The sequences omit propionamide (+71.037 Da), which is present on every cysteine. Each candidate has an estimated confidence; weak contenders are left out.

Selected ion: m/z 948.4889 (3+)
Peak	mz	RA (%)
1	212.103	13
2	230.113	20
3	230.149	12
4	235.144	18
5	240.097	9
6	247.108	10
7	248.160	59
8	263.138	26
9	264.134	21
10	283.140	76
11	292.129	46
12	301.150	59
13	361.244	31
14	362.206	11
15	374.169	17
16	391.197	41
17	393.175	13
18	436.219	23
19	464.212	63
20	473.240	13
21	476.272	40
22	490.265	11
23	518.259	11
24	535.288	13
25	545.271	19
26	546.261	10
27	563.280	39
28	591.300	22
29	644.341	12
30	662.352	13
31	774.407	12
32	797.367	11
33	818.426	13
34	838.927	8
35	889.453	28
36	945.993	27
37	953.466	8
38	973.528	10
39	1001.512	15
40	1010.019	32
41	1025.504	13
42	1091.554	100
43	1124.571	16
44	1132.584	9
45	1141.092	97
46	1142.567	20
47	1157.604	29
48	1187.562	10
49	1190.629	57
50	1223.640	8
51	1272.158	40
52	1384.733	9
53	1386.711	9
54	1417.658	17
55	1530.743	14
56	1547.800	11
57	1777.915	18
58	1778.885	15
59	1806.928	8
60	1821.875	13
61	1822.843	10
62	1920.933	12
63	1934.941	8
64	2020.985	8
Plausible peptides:
  ATQYVVYQITEYARPIENIDDITK - confident, 99%
Chemical formula: C128H199N31O42; Calculated mass: 2842.4389 Da; Mass error: +2.1 ppm; Bonds covered: 18 of 23; Order not fixed by the main ion series: T2-Q3, P15-E17, N18-I19, T23-K24
Assigned peaks:
- y18^2, 1091.55
- y19^2, 1141.09
- b3-H2O, 283.14
- b4, 464.21
- y2, 248.16
- b3, 301.15
- y20^2, 1190.63
- QY internal, 292.13
- QYV internal, 391.20
- y4, 476.27
- y21^2, 1272.16
- b5, 563.28
- y17^2, 1010.02
- y3, 361.24
- y10, 1157.60
- y15^2, 889.45
- y16^2, 945.99
- YV internal, 263.14
- a4, 436.22
- y5, 591.30
- QY-CO internal, 264.13
- TQ internal, 230.11
- b5-H2O, 545.27
- y15, 1777.92
- YV-CO internal, 235.14
- y17-NH3^2, 1001.51
- b13, 1530.74
- b6, 662.35
- a5, 535.29
- TQY internal, 393.18
- y7, 818.43
- TQ-H2O internal, 212.10
- b6-H2O, 644.34
- y2-H2O, 230.15
- y13^2, 774.41
- QYVV internal, 490.27
- YVV internal, 362.21
- y13, 1547.80
- b5-NH3, 546.26
- y19-NH3^2, 1132.58
- y12, 1384.73
- y23^2, 1386.71
- y14^2, 838.93
- b8, 953.47

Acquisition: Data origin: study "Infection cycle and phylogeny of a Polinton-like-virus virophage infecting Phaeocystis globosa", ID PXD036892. Digestion protease: trypsin. The experiment used HCD for fragmentation.